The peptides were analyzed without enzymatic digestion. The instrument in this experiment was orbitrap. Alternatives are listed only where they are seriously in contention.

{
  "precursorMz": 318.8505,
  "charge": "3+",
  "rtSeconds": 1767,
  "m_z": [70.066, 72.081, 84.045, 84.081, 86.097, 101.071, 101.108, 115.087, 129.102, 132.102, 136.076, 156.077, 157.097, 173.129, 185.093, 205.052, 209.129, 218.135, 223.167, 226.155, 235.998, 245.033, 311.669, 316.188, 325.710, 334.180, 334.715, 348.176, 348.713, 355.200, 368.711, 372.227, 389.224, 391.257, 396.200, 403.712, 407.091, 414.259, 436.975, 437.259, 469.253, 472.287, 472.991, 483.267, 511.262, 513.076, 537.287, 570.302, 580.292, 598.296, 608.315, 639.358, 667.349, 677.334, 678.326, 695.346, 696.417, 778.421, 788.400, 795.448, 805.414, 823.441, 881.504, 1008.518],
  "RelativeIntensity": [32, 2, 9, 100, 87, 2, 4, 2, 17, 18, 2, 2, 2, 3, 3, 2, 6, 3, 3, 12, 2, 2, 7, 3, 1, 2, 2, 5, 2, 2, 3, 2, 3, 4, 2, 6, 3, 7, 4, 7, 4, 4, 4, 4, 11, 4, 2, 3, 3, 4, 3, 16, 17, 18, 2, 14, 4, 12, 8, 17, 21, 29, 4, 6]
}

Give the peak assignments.
132.102 (y1 +L), 316.188 (y3 +PS), 472.287 (y4 +R), 226.155 (b2 +KP), 355.200 (b3 +E), 639.358 (b5 +QR), 368.711 (b6^2 +P), 823.441 (b7 +S), 209.129 (b2-NH3), 311.669 (b5-NH3^2), 403.712 (b7-NH3^2), 101.108 (a1), 795.448 (a7), 469.253 (QRPS internal), 511.262 (PEQR internal), 608.315 (PEQRP internal), 695.346 (PEQRPS internal), 70.066 (P immonium), 84.045 (E-H2O immonium), 84.081 (K-NH3 immonium), 86.097 (L/I immonium), 101.071 (Q immonium)

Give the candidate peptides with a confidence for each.
  KPEQRPSL | almost certain

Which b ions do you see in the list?
b2, b3, b5, b6 and b7.